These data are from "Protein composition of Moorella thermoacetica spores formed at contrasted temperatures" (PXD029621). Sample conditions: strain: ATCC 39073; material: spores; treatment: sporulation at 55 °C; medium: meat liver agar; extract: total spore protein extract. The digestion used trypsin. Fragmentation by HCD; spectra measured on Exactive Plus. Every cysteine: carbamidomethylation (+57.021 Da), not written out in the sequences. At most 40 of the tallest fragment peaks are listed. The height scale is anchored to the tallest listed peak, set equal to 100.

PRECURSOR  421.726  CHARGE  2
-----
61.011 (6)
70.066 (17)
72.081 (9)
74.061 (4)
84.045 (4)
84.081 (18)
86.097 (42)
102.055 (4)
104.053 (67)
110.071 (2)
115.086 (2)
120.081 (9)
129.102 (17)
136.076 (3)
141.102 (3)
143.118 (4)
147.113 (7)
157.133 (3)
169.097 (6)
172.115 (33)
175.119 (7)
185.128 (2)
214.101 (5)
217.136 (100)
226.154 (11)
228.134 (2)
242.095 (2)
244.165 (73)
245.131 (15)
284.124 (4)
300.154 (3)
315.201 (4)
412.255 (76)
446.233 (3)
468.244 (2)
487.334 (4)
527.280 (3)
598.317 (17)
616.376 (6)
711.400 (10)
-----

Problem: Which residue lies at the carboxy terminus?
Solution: Lysine (K)

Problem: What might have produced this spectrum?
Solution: MLADPAPK
How sure: firm

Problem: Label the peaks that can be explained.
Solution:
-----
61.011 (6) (unknown)
70.066 (17) (immonium P)
72.081 (9) (unknown)
74.061 (4) (unknown)
84.045 (4) (unknown)
84.081 (18) (immonium K-NH3)
86.097 (42) (immonium L/I)
102.055 (4) (unknown)
104.053 (67) (immonium M)
110.071 (2) (unknown)
115.086 (2) (unknown)
120.081 (9) (unknown)
129.102 (17) (y1-H2O)
136.076 (3) (unknown)
141.102 (3) (PA-CO internal)
143.118 (4) (unknown)
147.113 (7) (y1)
157.133 (3) (LA-CO internal)
169.097 (6) (PA internal)
172.115 (33) (unknown)
175.119 (7) (unknown)
185.128 (2) (LA internal)
214.101 (5) (unknown)
217.136 (100) (a2)
226.154 (11) (y2-H2O)
228.134 (2) (unknown)
242.095 (2) (unknown)
244.165 (73) (y2)
245.131 (15) (b2)
284.124 (4) (ADP internal)
300.154 (3) (LAD internal)
315.201 (4) (y3)
412.255 (76) (y4)
446.233 (3) (unknown)
468.244 (2) (unknown)
487.334 (4) (unknown)
527.280 (3) (y5)
598.317 (17) (y6)
616.376 (6) (unknown)
711.400 (10) (y7)
-----

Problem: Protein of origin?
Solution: 5-methyltetrahydrofolate:corrinoid/iron-sulfur protein co-methyltransferase (acsE, Q46389), residues 185 to 192; it is shared, with other genes numbering 1.

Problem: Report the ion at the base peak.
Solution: The ion at m/z 217.136 is a2, corresponding to the first 2 residues (ML), charge 1+, minus CO.

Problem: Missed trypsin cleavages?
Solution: No site was missed.